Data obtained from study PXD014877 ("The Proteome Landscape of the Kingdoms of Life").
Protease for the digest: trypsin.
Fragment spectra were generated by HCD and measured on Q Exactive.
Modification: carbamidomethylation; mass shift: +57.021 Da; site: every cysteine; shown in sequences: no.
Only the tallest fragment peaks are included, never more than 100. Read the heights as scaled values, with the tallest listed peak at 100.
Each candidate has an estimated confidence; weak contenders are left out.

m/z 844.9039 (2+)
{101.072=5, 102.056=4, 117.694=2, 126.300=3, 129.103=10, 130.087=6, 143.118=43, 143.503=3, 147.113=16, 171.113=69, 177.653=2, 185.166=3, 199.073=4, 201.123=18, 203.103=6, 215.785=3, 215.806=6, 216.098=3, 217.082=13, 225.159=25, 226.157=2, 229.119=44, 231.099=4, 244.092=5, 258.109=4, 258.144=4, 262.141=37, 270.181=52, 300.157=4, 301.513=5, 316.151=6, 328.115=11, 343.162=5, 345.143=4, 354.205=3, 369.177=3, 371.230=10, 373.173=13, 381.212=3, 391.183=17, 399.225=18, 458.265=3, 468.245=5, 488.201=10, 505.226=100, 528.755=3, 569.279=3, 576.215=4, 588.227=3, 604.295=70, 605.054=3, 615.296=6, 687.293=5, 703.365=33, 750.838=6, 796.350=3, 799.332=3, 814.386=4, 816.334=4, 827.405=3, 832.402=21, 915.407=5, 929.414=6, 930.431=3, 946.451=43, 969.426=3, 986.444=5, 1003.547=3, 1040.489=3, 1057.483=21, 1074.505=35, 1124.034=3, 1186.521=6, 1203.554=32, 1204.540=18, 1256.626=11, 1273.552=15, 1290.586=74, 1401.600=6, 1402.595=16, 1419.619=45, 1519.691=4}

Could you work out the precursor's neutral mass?
It comes to 1687.793 Da, via (m/z − 1.00728) × 2.

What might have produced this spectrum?
GLVESEQNEVVNEDK [0.99]

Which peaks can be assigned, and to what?
101.072 is Imm-Q, 102.056 is Imm-E, 129.103 is y1-H2O, 130.087 is y1-NH3, 143.118 is a2, 147.113 is y1, 171.113 is b2, 199.073 is internal-ES-H2O, 201.123 is internal-VE-CO, 216.098 is internal-NE-CO, 217.082 is internal-ES, 229.119 is internal-VE, 244.092 is internal-NE, 258.109 is internal-EQ, 262.141 is y2, 270.181 is b3, 316.151 is internal-VES, 343.162 is internal-NEV, 345.143 is internal-SEQ, 371.230 is a4, 373.173 is y3-H2O, 381.212 is b4-H2O, 391.183 is y3, 399.225 is b4, 468.245 is b5-H2O, 488.201 is y4-NH3, 505.226 is y4, 528.755 is y9-H2O^2, 604.295 is y5, 615.296 is b6, 703.365 is y6, 750.838 is y13-H2O^2, 814.386 is y7-H2O, 832.402 is y7, 929.414 is y8-NH3, 946.451 is y8, 969.426 is b9-NH3, 986.444 is b9, 1057.483 is y9-NH3, 1074.505 is y9, 1186.521 is y10-NH3, 1203.554 is y10, 1273.552 is y11-NH3, 1290.586 is y11, 1401.600 is y12-H2O, 1402.595 is y12-NH3, 1419.619 is y12